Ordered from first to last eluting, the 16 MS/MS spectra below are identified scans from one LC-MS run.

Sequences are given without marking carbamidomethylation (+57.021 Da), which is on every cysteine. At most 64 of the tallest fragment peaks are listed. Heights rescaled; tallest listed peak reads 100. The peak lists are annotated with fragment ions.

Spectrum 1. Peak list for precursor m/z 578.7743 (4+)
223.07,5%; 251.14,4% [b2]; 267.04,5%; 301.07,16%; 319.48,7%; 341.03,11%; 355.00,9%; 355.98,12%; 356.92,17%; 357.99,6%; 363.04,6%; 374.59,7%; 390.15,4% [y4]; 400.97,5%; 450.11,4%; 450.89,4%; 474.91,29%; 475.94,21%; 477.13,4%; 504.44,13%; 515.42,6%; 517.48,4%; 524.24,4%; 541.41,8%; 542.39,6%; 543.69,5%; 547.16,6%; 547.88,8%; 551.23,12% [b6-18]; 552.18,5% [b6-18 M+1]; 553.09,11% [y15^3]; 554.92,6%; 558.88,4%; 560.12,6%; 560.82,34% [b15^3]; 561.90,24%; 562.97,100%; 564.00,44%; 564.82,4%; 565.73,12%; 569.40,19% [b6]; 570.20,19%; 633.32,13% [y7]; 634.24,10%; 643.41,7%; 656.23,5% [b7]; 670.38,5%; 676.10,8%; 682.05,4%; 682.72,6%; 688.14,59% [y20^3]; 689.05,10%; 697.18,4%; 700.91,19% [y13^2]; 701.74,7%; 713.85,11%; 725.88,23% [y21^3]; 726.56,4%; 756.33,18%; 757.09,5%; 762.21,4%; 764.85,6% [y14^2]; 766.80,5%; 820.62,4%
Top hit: HIGSSSSQQDEEKHEGVSSGVK
Assignment confidence: 99%

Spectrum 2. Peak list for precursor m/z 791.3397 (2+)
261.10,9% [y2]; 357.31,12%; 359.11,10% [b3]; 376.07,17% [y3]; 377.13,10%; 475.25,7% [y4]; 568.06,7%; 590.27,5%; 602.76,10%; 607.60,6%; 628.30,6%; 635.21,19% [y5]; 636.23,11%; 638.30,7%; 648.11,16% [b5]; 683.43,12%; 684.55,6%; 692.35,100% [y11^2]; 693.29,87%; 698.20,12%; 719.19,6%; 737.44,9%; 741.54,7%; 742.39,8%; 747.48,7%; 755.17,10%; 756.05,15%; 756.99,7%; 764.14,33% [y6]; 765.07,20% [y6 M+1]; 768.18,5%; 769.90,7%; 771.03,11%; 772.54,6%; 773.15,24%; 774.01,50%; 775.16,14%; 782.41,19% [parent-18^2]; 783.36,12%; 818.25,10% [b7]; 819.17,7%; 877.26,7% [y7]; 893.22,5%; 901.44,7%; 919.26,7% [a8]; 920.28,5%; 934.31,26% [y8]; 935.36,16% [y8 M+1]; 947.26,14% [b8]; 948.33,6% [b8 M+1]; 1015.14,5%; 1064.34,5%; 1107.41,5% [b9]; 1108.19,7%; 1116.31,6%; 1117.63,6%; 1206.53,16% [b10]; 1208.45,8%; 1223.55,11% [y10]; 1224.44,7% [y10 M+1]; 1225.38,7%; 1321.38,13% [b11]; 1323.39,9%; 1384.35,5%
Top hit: VVCCEGLECVDNK
Assignment confidence: 99%

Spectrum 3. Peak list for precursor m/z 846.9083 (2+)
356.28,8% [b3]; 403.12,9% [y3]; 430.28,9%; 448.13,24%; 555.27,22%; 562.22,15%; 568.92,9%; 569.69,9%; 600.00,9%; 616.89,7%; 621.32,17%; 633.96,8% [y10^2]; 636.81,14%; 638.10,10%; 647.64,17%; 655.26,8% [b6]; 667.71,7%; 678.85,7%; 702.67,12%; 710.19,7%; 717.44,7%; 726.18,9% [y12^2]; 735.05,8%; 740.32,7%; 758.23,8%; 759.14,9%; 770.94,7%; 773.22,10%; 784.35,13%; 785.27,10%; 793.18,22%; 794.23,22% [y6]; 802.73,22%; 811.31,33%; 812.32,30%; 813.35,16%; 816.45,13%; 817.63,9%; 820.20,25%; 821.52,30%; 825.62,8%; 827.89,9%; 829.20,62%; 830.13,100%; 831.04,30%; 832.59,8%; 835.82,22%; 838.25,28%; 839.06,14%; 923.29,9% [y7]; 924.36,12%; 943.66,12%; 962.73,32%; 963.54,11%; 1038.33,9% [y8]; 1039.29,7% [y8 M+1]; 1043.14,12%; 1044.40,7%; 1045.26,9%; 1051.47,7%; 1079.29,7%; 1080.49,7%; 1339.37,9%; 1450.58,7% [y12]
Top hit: NQLAEVDEFEDKQK
Assignment confidence: 90%

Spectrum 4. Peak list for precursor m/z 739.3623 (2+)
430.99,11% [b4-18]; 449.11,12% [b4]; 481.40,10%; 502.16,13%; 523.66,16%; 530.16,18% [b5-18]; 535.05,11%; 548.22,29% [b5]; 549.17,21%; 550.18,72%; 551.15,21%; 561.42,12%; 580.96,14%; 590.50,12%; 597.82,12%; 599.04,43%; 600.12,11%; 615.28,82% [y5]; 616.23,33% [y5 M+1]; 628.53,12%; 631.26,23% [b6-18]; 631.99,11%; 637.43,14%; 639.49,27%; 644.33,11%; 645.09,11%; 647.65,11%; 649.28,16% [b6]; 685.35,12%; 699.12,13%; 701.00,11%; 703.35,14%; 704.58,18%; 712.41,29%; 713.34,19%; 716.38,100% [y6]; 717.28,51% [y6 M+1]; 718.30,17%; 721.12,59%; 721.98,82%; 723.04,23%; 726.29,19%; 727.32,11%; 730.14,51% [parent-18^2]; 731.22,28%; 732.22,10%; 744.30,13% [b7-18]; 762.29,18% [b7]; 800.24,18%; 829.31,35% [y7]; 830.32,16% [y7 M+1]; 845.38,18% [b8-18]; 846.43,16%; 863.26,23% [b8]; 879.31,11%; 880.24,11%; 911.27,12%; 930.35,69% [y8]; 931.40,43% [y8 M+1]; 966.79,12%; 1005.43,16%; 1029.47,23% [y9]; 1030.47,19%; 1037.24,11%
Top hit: EDGFVTLTPNQEK
Assignment confidence: 90%

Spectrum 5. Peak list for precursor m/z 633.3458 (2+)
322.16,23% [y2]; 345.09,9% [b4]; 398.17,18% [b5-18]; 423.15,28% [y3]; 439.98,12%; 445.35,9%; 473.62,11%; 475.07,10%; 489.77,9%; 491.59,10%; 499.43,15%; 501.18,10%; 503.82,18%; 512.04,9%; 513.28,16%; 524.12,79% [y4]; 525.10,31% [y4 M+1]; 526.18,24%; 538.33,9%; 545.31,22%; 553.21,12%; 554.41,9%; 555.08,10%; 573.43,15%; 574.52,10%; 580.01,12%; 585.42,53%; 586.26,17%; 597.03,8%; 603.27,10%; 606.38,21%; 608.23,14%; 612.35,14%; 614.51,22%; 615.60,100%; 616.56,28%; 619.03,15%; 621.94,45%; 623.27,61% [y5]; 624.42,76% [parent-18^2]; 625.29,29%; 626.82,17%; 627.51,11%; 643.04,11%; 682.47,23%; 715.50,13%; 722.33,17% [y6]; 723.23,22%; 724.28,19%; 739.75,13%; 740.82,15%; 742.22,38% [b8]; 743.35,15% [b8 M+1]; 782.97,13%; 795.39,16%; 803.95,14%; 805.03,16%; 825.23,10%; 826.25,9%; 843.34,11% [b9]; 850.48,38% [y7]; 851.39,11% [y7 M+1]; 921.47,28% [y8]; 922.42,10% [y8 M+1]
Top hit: ASSVAQVVTTFR
Assignment confidence: 99%

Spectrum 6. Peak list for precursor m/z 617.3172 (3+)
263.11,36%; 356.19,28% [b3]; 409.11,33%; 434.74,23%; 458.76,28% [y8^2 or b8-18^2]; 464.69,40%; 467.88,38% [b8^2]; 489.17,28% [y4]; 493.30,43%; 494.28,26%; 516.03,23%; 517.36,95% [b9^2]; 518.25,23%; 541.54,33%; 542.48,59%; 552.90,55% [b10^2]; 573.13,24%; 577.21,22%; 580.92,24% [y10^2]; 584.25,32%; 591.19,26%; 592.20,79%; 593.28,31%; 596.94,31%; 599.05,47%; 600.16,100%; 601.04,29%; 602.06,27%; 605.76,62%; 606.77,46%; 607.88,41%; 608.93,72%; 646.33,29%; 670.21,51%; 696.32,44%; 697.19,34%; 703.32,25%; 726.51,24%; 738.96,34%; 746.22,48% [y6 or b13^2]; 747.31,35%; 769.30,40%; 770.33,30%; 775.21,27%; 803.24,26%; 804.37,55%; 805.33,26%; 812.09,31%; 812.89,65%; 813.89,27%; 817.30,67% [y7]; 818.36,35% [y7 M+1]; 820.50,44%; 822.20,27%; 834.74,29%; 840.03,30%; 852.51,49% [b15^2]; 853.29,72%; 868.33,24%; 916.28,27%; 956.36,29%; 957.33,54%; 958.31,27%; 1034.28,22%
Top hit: LLEYGNMLVAEQENVK
Assignment confidence: 90%

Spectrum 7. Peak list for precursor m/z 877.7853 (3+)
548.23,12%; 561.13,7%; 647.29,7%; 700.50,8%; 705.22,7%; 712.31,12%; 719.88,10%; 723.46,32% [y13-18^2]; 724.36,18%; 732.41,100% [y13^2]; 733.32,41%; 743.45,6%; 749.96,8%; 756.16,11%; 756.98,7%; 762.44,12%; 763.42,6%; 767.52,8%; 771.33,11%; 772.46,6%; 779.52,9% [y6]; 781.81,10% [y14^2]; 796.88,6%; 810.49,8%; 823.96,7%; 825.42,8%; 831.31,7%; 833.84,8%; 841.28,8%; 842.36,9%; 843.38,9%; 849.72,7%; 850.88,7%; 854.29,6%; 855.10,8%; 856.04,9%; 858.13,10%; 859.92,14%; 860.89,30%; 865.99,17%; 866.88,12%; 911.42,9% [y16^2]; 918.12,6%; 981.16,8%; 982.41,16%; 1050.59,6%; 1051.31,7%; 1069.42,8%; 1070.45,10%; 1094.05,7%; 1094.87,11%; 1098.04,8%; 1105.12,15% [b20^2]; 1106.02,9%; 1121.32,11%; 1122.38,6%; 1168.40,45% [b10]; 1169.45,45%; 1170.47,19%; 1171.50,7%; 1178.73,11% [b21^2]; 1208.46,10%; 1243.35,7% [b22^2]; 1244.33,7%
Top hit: VIEEVLKEEVPEGAQTTENLFEK
Assignment confidence: 90%

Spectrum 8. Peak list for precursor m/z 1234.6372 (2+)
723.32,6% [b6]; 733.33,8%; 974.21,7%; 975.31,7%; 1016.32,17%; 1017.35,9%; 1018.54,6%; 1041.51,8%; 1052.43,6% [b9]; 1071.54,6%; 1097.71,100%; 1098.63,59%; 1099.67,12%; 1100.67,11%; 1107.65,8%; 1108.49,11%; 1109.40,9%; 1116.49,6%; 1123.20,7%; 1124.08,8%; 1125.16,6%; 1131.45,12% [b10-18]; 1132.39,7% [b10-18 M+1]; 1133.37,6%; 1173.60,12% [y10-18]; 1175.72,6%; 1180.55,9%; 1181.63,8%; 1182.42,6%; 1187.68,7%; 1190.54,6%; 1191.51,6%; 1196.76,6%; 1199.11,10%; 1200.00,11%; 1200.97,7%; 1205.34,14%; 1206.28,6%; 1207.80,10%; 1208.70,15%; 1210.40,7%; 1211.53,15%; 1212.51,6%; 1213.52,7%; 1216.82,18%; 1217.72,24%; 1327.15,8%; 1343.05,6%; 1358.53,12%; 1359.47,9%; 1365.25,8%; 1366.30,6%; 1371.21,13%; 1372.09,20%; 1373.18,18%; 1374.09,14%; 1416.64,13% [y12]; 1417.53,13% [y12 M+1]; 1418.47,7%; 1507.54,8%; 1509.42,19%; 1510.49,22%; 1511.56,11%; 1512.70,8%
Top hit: MHLIDISNKPQWFLEVSPEGK
Assignment confidence: 90%

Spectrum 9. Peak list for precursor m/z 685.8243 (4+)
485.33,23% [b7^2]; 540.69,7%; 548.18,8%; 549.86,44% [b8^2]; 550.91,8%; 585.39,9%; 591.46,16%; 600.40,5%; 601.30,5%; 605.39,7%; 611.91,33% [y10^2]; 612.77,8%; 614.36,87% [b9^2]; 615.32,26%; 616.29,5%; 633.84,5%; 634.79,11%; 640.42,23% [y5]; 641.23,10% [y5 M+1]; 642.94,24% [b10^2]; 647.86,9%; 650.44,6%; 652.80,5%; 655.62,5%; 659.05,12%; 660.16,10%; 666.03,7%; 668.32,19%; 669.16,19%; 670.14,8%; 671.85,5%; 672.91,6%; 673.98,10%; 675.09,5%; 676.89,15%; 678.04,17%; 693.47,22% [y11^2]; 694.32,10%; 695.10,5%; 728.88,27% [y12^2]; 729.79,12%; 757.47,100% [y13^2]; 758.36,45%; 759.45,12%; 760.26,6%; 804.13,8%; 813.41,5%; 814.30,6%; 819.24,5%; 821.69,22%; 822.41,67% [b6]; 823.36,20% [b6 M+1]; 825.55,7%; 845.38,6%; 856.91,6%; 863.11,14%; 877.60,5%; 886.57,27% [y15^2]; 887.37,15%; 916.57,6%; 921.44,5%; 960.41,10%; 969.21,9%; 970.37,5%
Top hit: ERPEFYFEEGAYPEQIDWLGHK
Assignment confidence: 90%

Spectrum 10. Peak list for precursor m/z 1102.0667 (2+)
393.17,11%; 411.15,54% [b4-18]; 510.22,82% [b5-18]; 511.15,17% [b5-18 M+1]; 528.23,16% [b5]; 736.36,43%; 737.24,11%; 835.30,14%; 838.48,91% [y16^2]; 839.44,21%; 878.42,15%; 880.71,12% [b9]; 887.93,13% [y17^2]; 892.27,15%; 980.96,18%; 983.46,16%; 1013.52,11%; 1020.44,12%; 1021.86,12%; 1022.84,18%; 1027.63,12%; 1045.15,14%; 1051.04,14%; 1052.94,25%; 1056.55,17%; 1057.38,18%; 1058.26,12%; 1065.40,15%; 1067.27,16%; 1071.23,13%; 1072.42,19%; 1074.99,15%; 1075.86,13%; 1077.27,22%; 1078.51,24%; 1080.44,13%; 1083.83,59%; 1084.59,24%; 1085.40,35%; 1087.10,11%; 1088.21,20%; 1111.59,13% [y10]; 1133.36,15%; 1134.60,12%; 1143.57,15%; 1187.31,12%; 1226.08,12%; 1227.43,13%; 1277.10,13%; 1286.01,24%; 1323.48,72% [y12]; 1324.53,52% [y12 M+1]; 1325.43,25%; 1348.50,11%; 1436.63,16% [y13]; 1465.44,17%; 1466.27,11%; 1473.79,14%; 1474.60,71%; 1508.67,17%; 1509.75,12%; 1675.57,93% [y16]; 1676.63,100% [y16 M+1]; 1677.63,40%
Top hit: (ac)-ATLTVPAALPDAAEDAEQLHK
Assignment confidence: 90%

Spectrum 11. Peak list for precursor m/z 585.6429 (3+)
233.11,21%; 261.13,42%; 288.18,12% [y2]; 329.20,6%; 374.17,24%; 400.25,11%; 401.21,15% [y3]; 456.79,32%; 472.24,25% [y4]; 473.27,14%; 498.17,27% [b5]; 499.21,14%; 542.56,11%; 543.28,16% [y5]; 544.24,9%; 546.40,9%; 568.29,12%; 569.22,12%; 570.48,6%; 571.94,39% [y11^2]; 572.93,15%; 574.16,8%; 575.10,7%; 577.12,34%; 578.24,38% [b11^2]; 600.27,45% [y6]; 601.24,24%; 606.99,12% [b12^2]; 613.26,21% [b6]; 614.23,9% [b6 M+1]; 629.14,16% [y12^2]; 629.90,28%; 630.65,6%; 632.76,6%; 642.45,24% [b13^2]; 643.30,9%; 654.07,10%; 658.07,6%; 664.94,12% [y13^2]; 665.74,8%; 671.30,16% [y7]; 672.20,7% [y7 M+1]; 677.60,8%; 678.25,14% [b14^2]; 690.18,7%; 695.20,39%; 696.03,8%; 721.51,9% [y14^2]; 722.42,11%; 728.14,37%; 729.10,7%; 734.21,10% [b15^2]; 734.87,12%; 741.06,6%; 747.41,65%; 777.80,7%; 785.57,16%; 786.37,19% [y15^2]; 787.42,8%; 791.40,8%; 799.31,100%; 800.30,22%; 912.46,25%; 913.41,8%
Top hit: AIELADPMENAGAALIR
Assignment confidence: 99%

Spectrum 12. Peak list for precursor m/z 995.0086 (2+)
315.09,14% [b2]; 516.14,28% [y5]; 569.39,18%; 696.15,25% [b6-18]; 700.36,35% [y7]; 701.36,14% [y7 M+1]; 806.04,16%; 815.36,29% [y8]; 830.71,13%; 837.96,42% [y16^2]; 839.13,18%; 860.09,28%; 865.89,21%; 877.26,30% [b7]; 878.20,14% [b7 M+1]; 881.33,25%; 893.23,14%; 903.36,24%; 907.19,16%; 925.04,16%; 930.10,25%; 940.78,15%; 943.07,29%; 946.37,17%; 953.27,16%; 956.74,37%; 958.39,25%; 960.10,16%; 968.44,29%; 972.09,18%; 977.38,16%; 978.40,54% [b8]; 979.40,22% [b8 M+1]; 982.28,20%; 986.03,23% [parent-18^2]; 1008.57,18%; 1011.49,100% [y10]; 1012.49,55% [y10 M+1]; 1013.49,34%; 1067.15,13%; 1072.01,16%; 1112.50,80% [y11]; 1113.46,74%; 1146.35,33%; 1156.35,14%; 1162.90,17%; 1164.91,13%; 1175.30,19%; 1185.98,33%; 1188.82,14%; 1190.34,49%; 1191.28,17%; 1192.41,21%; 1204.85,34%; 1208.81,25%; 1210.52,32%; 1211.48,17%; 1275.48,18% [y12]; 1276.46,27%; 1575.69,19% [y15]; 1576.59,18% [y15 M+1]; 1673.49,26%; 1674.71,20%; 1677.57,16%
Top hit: WQVGDQYTPVDAIAQGLK
Assignment confidence: 90%

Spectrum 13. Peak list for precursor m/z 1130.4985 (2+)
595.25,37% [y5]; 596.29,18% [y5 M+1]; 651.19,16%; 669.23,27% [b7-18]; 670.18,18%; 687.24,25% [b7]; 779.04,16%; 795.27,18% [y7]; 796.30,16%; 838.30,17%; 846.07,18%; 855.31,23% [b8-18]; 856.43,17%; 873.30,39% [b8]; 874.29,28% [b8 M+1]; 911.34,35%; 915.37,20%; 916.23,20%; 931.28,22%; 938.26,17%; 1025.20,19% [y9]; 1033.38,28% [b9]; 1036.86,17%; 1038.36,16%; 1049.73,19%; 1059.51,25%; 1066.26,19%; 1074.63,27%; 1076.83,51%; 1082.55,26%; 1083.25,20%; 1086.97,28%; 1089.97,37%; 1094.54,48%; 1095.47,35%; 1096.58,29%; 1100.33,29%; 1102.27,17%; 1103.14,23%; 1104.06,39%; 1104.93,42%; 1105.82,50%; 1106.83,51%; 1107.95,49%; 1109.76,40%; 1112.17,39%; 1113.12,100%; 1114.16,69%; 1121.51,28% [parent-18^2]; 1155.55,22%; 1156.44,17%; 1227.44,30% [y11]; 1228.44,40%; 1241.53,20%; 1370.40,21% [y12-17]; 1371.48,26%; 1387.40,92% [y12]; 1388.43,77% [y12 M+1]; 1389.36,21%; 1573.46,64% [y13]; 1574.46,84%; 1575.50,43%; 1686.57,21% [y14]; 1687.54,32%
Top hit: GADGSWLWCTTDDTVYDAVK
Assignment confidence: 90%

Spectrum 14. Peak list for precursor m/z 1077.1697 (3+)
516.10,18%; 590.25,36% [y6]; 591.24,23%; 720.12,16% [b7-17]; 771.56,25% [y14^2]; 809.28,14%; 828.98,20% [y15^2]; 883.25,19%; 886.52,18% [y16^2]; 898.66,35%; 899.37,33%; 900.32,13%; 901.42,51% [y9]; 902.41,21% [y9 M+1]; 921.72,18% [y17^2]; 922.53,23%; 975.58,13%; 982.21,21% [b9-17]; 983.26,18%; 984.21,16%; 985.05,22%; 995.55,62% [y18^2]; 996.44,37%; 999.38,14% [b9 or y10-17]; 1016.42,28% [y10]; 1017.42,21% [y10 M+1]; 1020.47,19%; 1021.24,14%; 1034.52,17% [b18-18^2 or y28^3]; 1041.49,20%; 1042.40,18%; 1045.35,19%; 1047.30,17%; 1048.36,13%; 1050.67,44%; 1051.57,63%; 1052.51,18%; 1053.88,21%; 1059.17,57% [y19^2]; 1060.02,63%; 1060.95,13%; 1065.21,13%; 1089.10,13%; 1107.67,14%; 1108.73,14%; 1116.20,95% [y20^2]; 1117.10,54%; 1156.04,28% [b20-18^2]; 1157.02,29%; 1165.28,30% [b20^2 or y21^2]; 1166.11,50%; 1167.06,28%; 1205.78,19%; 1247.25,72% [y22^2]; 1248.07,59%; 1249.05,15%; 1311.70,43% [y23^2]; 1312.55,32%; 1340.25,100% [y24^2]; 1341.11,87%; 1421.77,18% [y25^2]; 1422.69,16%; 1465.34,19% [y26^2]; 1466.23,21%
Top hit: QGDSYGEYVLQFADDFSYKDPVDGSVVTK
Assignment confidence: 99%

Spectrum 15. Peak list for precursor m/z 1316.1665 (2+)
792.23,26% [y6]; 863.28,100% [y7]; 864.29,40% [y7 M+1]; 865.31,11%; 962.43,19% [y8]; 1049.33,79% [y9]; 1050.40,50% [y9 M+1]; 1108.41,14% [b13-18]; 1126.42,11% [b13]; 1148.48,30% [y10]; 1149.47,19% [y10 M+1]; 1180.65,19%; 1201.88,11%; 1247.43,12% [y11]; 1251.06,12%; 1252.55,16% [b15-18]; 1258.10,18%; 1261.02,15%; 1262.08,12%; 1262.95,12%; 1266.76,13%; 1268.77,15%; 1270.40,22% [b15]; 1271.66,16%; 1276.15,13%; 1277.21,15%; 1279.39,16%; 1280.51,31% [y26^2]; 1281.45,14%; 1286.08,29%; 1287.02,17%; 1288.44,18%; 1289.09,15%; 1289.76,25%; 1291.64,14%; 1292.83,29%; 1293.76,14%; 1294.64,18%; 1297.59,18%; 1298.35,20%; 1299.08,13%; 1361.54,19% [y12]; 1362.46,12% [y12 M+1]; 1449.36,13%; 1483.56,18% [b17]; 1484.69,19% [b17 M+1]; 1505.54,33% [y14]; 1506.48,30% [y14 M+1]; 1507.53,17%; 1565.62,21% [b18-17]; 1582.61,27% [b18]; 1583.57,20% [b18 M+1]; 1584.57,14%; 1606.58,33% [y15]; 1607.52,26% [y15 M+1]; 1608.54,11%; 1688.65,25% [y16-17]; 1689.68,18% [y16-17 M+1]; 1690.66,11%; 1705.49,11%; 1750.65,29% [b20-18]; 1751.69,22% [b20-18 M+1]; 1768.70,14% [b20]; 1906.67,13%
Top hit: AAAAAGLTVAEVTGSNVVSVAEDELMR
Assignment confidence: 90%

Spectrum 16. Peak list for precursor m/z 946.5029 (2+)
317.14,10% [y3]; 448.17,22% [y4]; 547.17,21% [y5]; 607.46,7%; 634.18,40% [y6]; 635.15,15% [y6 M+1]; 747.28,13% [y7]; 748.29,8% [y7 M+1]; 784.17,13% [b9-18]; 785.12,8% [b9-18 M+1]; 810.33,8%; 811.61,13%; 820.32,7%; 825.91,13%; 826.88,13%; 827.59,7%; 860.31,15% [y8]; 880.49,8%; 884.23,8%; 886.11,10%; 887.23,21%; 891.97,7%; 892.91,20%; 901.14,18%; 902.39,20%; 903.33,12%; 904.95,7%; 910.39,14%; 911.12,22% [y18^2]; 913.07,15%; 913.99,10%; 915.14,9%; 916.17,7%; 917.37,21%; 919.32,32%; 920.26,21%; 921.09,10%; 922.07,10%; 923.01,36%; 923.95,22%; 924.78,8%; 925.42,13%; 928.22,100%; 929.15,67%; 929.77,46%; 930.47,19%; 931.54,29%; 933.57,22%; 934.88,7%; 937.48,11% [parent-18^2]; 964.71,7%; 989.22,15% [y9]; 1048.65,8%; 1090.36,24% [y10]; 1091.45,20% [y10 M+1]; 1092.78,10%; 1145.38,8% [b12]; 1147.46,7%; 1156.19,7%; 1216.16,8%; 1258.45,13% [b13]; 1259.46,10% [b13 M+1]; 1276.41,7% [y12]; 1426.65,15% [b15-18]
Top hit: AALSAMASVTEILSVMAAR
Assignment confidence: 99%

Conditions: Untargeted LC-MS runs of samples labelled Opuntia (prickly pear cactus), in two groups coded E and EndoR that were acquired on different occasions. Proteolysis was carried out with trypsin. Fragmented by CID. Fragment m/z values are accurate only to about 0.5.